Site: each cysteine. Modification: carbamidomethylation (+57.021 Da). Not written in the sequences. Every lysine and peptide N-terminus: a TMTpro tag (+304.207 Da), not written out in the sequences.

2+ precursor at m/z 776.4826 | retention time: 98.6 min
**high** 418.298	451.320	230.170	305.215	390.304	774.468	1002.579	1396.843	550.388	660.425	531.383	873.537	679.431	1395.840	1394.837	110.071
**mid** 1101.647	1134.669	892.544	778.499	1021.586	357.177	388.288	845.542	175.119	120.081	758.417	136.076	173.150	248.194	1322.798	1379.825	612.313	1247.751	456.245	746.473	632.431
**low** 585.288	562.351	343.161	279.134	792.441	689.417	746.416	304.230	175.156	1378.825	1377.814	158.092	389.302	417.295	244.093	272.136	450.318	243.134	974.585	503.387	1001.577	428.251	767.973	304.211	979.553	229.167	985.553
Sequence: ILENVEVK
How sure: 0.99
Next best: n/a
Modifications: only the fixed ones | Molecular formula: C58[13C]14H124N12[15N]4O20 | Precursor error: -1.4 ppm | Bonds covered: 7 of 7 | Protein: Peptidyl-prolyl cis-trans isomerase D (PPID, Q08752) | Protein positions: 161-168 | Species: Homo sapiens | Measured neutral mass: 1550.951 Da | Stretches of unproven order: none
Fragment annotation: 418.298 is b1, 451.320 is y1, 305.215 is cleaved tag, 390.304 is a1, 774.468 is b4, 1002.579 is b6, 550.388 is y2, 660.425 is b3, 531.383 is b2, 873.537 is b5, 679.431 is y3, 1101.647 is b7, 1134.669 is y7, 892.544 is y5, 778.499 is y4, 1021.586 is y6, 357.177 is internal LEN, 845.542 is a5, 456.245 is internal LENV, 746.473 is a4, 632.431 is a3, 343.161 is internal ENV, 244.093 is internal EN, 243.134 is internal LE, 974.585 is a6, 503.387 is a2, 767.973 is parent-NH3²⁺, 985.553 is b6-NH3

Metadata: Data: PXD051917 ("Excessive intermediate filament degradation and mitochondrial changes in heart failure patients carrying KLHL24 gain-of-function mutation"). The sample was prepared from Homo sapiens. Peptides were produced with trypsin as the protease. Run on Orbitrap Exploris 480, fragmented with HCD.